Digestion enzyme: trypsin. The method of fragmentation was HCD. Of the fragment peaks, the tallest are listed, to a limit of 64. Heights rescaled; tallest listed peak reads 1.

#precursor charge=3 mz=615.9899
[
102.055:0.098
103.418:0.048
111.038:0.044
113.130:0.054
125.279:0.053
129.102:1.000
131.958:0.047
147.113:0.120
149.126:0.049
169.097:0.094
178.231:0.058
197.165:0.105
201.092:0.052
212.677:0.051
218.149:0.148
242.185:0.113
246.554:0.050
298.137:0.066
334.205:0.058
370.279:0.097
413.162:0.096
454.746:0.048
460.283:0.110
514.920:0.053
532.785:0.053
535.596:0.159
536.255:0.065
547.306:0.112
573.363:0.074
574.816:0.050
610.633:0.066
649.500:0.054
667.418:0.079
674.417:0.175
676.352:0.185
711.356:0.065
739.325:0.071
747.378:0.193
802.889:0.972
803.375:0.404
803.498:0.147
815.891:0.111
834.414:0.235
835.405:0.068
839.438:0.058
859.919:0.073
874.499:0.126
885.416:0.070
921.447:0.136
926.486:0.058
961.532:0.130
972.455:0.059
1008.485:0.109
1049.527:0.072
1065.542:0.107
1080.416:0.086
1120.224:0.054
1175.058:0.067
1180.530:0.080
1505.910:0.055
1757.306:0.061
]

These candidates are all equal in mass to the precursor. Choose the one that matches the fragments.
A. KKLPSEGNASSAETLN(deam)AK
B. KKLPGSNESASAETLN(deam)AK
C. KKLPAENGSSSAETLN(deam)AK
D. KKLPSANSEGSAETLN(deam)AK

C - KKLPAENGSSSAETLN(deam)AK.

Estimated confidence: 99%
Fragment annotation: 129.10 b2^2 | 834.41 y8 | 747.38 y7 | 676.35 y6 | 218.15 y2 | 921.45 y9 | 147.11 y1 | 547.31 y5 | 1008.49 y10 | 102.06 imm(E) | 370.28 b3 | 667.42 b6 | 298.14 PAE internal | 334.21 b6^2 | 454.75 b9-17^2